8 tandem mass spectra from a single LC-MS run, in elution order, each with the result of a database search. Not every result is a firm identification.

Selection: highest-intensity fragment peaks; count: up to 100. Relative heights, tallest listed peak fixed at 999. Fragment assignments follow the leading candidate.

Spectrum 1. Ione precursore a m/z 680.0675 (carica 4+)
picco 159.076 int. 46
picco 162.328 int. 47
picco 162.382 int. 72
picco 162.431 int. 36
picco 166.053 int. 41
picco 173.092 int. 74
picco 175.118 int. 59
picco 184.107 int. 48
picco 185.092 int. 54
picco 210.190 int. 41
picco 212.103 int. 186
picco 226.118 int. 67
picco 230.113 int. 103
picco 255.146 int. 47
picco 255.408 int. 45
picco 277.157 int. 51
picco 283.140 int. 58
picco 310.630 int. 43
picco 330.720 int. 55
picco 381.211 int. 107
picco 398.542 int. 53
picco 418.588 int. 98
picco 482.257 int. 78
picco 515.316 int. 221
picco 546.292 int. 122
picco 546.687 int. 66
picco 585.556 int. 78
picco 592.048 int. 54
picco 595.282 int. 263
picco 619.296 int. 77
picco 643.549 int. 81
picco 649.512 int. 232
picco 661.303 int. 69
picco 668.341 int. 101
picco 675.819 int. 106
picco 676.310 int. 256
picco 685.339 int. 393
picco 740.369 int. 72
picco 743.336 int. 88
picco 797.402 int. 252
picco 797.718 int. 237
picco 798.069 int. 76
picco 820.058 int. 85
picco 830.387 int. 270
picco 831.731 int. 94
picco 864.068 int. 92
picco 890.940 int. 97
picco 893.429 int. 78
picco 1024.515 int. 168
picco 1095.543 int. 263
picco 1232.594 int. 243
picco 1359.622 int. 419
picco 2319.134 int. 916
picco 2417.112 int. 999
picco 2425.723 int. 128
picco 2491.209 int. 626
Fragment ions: y3 +SFK at 381.211, y4 +T at 482.257, y5 +W at 668.341, y8 +NEI at 1024.515, y9 +A at 1095.543, y10 +H at 1232.594, y11++ +H at 685.339, y20 at 2417.112, b3 +GAT at 230.113, b14++ at 743.336, y2-NH3 at 277.157, y7-NH3 at 893.429, y15-H3PO4++ at 890.940, y20-H3PO4 at 2319.134, y22-H3PO4 at 2491.209, b3-H2O at 212.103, b4-H2O at 283.140, p-NH3++++ at 675.819, int AT at 173.092
Peptide: GATATTQHAKS(ph)VDHHANEIWTSFK
How sure: likely
Other contenders: GATATT(ph)QHAKSVDHHANEIWTSFK - unlikely
Too few site-determining ions to place the modification firmly.
Precursor neutral mass: 2716.241 Da

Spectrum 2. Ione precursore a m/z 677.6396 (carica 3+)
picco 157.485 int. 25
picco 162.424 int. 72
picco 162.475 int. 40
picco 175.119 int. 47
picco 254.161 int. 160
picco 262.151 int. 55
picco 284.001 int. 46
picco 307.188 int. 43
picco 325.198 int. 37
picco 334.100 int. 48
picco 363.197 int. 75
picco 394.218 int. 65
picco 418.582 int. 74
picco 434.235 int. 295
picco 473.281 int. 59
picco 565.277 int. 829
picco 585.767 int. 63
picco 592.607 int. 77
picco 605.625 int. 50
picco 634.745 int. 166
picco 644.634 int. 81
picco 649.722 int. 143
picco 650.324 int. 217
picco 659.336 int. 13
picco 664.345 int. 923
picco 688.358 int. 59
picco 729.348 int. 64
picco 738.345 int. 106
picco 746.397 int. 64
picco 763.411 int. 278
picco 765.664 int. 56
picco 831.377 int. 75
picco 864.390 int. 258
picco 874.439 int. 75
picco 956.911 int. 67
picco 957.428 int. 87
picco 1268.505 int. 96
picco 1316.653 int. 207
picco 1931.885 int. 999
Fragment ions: y1 +R at 175.119, y2 +S at 262.151, y3 +T at 363.197, y4 +A at 434.235, y5 +M at 565.277, y6 +V at 664.345, y7 +V at 763.411, b2 +RP at 254.161, b3 +A at 325.198, b12 at 1268.505, b12++ at 634.745, y8-H2O at 874.439, b3-H2O at 307.188, b4-H3PO4 at 394.218, b12-H3PO4++ at 585.767
Peptide: RPAS(ph)PYGGTDGEVVMATSR
How sure: probable
Other contenders: RPASPYGGT(ph)DGEVVMATSR - unlikely
Too few site-determining ions to place the modification firmly.
Calculated monoisotopic mass: 2029.8929 Da; Bonds covered: 9 of 18; Precursor neutral mass: 2029.897 Da

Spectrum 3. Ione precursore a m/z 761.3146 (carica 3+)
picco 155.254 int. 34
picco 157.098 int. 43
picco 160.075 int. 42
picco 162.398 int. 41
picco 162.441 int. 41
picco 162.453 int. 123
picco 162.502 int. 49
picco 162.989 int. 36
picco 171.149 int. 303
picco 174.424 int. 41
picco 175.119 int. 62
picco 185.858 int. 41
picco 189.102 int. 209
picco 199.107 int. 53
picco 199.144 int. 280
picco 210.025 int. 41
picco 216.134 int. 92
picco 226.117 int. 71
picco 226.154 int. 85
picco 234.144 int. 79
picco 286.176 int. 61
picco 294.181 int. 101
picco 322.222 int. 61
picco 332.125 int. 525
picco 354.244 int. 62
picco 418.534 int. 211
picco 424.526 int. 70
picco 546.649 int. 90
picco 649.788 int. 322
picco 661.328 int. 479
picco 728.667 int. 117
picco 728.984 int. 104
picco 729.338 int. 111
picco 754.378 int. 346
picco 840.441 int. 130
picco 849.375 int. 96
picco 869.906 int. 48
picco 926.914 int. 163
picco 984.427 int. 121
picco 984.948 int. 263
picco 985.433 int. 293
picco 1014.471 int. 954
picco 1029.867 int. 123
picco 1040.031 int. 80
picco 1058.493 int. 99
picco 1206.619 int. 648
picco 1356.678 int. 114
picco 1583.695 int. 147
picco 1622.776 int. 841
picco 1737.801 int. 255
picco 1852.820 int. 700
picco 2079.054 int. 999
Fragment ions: y2 +FK at 294.181, y12 at 1206.619, y13++ +D at 661.328, y15++ +SV at 754.378, y16 +D at 1622.776, y17 +D at 1737.801, y18 +D at 1852.820, y18++ at 926.914, y19++ +D at 984.427, b3-H3PO4 at 332.125
Peptide: S(ph)FDDDDSVDGSRPSSAQAAFK
How sure: probable
Calculated monoisotopic mass: 2280.9172 Da; Bonds covered: 8 of 20; Precursor neutral mass: 2280.922 Da

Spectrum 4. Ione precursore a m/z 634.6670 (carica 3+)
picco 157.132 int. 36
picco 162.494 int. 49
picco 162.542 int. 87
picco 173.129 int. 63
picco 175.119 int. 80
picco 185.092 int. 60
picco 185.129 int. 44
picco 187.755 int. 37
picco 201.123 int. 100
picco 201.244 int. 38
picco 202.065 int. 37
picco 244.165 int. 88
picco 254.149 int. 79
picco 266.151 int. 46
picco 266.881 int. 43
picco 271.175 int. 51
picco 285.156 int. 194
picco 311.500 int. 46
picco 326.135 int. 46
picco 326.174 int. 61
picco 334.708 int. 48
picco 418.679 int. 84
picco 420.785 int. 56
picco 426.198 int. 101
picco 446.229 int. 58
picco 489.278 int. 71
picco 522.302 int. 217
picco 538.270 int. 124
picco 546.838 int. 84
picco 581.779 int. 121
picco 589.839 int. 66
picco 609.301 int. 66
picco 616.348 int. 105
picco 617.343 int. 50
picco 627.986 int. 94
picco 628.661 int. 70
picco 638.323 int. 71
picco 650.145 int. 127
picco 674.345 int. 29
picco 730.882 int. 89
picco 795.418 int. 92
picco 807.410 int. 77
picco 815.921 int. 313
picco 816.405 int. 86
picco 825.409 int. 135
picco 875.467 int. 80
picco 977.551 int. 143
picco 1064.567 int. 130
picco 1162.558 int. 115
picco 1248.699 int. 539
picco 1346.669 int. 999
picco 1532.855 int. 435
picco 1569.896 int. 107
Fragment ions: y2 +PK at 244.165, y7++ at 446.229, y9++ +PS at 538.270, y10 +S at 1162.558, y10++ at 581.779, y11++ +L at 638.323, y12 +A at 1346.669, y15++ +GNI at 815.921, y9-H3PO4 at 977.551, y9-H3PO4++ at 489.278, y10-H3PO4 at 1064.567, y12-H3PO4 at 1248.699, y15-H3PO4 at 1532.855, y15-NH3++ at 807.410, b3-H2O at 254.149, b5-NH3 at 426.198, p-H2O+++ at 628.661, int IA-CO at 157.132, int SI-CO at 173.129, int SP at 185.092, int IA at 185.129, int SI at 201.123, int IGN at 285.156
Peptide: ASIGNIALSPSPLRNS(ph)PK
How sure: likely
Other contenders: ASIGNIALSPS(ph)PLRNSPK - unlikely
Too few site-determining ions to place the modification firmly.
Precursor neutral mass: 1900.979 Da

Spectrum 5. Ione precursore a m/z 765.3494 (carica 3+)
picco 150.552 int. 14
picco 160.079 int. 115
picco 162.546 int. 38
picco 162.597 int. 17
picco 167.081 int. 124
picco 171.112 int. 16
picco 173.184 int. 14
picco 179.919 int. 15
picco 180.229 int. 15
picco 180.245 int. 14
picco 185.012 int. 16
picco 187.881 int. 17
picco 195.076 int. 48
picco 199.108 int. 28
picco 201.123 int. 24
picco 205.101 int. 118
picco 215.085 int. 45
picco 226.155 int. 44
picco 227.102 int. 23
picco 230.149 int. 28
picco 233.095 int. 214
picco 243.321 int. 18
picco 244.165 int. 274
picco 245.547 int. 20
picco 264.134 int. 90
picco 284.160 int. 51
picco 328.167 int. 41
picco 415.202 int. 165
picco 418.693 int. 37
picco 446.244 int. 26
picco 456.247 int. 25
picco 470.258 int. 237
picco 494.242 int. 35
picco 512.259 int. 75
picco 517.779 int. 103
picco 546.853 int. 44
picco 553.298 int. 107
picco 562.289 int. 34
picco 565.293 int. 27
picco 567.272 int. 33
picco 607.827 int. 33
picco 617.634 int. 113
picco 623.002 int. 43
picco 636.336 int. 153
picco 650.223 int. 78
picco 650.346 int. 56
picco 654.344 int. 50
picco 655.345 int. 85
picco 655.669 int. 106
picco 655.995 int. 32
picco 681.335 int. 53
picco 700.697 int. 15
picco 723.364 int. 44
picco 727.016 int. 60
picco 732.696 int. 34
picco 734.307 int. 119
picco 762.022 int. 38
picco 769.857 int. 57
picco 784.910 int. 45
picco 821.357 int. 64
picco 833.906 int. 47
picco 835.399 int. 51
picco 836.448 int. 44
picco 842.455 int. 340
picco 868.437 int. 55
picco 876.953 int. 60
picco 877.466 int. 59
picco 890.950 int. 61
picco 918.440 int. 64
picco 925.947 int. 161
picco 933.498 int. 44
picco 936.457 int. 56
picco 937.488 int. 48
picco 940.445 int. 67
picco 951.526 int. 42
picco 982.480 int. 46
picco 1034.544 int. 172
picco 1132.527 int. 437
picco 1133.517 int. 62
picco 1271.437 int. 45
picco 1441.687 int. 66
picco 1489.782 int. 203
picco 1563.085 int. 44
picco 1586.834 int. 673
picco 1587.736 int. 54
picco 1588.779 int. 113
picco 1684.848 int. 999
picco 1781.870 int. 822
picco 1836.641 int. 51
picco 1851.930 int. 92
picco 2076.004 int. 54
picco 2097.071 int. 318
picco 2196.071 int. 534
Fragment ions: y2 +PK at 244.165, y4 +PE at 470.258, y6 +PS at 654.344, y7 +S(ph) at 821.357, y10 +PTL at 1132.527, y12++ +TK at 681.335, y14 +PE at 1587.736, y16 +PP at 1781.870, b2 +MT at 233.095, y2-H2O at 226.155, y6-H2O at 636.336, y7-H3PO4 at 723.364, y8-H3PO4 at 836.448, y9-H3PO4 at 937.488, y10-H3PO4 at 1034.544, y10-H3PO4++ at 517.779, y14-H3PO4 at 1489.782, y15-H3PO4 at 1586.834, y15-H2O++ at 833.906, y16-H3PO4++ at 842.455, y17-H3PO4++ at 925.947, y18-H3PO4++ at 982.480, b2-H2O at 215.085, b3-H2O at 328.167, b4-H3PO4 at 415.202, b5-H3PO4 at 512.259, b8-H3PO4 at 835.399, b9-H3PO4 at 936.457, a2 at 205.101, p-H3PO4+++ at 732.696, int PT-CO at 171.112, int PT at 199.108, int PE at 227.102, int TK at 230.149, int PETK at 456.247, int PPETK at 553.298, int PPPETK at 650.346
Peptide: MTIS(ph)PPPETKPTLS(ph)PSPEPK
How sure: possible
Other contenders: MTIS(ph)PPPETKPTLSPS(ph)PEPK - possible
Too few site-determining ions to place the modification firmly.
Precursor neutral mass: 2293.026 Da

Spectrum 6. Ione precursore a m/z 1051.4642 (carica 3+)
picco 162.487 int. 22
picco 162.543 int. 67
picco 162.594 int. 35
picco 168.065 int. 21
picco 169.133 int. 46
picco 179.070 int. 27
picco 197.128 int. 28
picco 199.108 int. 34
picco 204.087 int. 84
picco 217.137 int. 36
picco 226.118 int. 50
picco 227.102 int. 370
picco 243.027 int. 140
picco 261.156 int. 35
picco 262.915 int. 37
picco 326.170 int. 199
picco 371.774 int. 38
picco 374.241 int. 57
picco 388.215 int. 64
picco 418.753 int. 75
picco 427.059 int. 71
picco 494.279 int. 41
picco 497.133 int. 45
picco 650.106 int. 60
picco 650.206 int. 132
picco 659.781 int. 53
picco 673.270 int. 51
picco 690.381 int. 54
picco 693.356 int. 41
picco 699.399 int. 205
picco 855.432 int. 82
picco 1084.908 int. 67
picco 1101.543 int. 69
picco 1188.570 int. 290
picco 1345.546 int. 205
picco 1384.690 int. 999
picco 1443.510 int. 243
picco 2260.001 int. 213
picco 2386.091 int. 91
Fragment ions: y2 +NK at 261.156, y3 +L at 374.241, y6 +PEV at 699.399, y10 at 1101.543, y11 +S at 1188.570, y13 +PV at 1384.690, y16++ +PEV at 855.432, b14 at 1443.510, b14-H3PO4 at 1345.546, b14-H3PO4++ at 673.270, int VP-CO at 169.133, int VP at 197.128, int TP at 199.108, int PE at 227.102, int VPE at 326.170
Peptide: DGAS(ph)DNETKSDSGVPEVPVSADDTPEVLNK
How sure: unlikely
Other contenders: DGASDNETKSDS(ph)GVPEVPVSADDTPEVLNK - unlikely; DGASDNETKS(ph)DSGVPEVPVSADDTPEVLNK - unlikely; DGASDNET(ph)KSDSGVPEVPVSADDTPEVLNK - unlikely
Too few site-determining ions to place the modification firmly.
Precursor neutral mass: 3151.371 Da

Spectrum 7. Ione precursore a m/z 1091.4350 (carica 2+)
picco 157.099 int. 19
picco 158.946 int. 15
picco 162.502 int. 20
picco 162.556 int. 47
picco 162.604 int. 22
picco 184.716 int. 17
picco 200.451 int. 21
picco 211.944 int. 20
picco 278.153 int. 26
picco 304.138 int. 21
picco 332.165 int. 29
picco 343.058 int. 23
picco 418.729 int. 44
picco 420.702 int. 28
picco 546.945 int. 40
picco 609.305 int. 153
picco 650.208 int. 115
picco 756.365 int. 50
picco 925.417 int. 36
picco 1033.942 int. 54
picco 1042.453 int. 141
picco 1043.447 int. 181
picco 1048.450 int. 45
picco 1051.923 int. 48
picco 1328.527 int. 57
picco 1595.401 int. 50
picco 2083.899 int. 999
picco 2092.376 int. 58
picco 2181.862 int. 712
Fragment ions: y2 +MK at 278.153, y5 +PSF at 609.305, y6 +F at 756.365, y16++ at 1033.942, b11-H3PO4 at 1328.527, p-H3PO4++ at 1042.453, p at 2181.862
Peptide: DELDDERS(ph)QEEFPSFMK
How sure: probable
Calculated monoisotopic mass: 2180.8609 Da; Bonds covered: 4 of 16; Precursor neutral mass: 2180.855 Da

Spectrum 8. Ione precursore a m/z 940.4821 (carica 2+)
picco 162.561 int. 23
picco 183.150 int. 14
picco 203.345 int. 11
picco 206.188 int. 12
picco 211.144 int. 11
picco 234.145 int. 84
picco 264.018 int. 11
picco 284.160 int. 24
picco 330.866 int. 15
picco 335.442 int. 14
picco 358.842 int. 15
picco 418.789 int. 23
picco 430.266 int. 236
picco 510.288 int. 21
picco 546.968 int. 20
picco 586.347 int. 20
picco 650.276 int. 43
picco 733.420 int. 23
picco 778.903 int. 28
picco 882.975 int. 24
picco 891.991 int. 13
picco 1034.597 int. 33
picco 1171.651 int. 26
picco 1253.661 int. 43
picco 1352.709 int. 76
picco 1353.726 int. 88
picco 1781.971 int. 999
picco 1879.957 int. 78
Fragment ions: y2 +SK at 234.145, y4 +PV at 430.266, y6 +GV at 586.347, y7 +F at 733.420, y10 +STI at 1034.597, y11 +H at 1171.651, y13-H2O at 1353.726, b5-H3PO4 at 510.288, b12-H3PO4 at 1253.661, b13-H3PO4 at 1352.709, p at 1879.957, int PVS at 284.160
Peptide: ILS(ph)DVTHSTIFGVPVSK
How sure: probable
Other contenders: ILSDVT(ph)HSTIFGVPVSK - unlikely
Too few site-determining ions to place the modification firmly.
Calculated monoisotopic mass: 1878.9492 Da; Bonds covered: 6 of 16; Precursor neutral mass: 1878.950 Da

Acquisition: Material from Carassius carassius was analysed. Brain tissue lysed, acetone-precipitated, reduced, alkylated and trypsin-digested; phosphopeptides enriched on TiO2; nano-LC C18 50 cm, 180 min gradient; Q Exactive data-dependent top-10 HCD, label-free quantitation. Sample conditions: material: brain; extract: phosphopeptides (TiO2 enrichment). The digestion used trypsin. Spectra from Q Exactive.